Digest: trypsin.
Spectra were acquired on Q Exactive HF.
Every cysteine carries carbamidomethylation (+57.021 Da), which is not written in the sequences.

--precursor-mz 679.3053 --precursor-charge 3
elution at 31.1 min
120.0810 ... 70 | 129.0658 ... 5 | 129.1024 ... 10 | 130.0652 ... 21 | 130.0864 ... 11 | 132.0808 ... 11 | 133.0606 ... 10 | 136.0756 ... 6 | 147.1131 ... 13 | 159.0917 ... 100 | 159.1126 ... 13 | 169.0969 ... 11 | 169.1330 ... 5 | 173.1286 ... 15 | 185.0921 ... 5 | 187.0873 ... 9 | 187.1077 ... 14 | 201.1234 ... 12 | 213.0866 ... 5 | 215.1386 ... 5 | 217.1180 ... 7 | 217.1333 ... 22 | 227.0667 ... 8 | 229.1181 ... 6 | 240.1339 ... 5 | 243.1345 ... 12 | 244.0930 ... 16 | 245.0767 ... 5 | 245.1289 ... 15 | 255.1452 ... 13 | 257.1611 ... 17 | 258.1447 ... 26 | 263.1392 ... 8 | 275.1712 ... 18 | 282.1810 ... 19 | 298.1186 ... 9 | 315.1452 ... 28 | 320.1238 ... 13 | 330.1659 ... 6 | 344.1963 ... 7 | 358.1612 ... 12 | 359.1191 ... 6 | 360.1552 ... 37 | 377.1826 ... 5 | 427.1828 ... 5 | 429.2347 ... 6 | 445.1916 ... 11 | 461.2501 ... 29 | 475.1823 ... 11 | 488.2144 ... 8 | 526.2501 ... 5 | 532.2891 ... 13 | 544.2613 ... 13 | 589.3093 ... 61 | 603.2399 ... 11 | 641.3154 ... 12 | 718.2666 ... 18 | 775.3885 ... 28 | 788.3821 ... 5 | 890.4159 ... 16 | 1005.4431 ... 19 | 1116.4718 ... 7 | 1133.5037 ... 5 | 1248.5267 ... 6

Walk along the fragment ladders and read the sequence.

The neutral mass calculated from the precursor m/z 679.3053 and charge 3+ is 2034.894 Da.

The y ions, taken from the C-terminus, build up from water plus a proton (19.018):
y1 147.1131: +128.0953 = K
y2 275.1712: +128.0581 = Q
y3 461.2501: +186.0789 = W
y4 532.2891: +71.0390 = A
y5 589.3093: +57.0202 = G
y6 775.3885: +186.0792 = W
y7 890.4159: +115.0274 = D
y8 1005.4431: +115.0272 = D
y9 1133.5037: +128.0606 = Q
y10 1248.5267: +115.0230 = D
End of the y ladder to MH+: 787.37 = a gap that this step does not resolve

The b-ion series, read from the N-terminus, with a start of 1.007 (one proton):
b2 187.1077: +186.1004 = a gap that could be S + V
b4 429.2347: +242.1270 = a gap that could be E + L/I, or K + N
b5 544.2613: +115.0266 = D
b6 641.3154: +97.0541 = P
b7 788.3821: +147.0667 = F

Partial sequence: <gap 186.1004><gap 242.1270>DPFDQDDWGAWQK.

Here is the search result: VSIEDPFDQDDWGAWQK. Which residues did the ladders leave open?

186.1004 Da is VS, whose residues add up to 186.100.
242.1270 Da is IE, whose residues add up to 242.127.
Peptide mass: 2034.896 Da (calculated).

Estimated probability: 99%
What each peak is:
- Imm-F, 120.0810
- internal GA, 129.0658
- y1-H2O, 129.1024
- y1-NH3, 130.0864
- y1, 147.1131
- Imm-W, 159.0917
- a2, 159.1126
- b2-H2O, 169.0969
- internal SI-CO, 173.1286
- internal DP-CO, 185.0921
- b2, 187.1077
- internal SI, 201.1234
- internal DP, 213.0866
- internal IE-CO, 215.1386
- internal PF-CO, 217.1333
- internal ED-H2O, 227.0667
- internal IE, 243.1345
- internal DQ, 244.0930
- internal ED, 245.0767
- internal PF, 245.1289
- y2-H2O, 257.1611
- y2-NH3, 258.1447
- y2, 275.1712
- b3-H2O, 282.1810
- internal WQ, 315.1452
- internal SIE, 330.1659
- internal IED, 358.1612
- internal DQD, 359.1191
- internal DPF, 360.1552
- b4, 429.2347
- internal SIED, 445.1916
- y3, 461.2501
- internal DPFD, 475.1823
- internal PFDQ, 488.2144
- b5-H2O, 526.2501
- y4, 532.2891
- b5, 544.2613
- y5, 589.3093
- internal PFDQD, 603.2399
- b6, 641.3154
- internal PFDQDD, 718.2666
- y6, 775.3885
- b7, 788.3821
- y7, 890.4159
- y8, 1005.4431
- y9-NH3, 1116.4718
- y9, 1133.5037
- y10, 1248.5267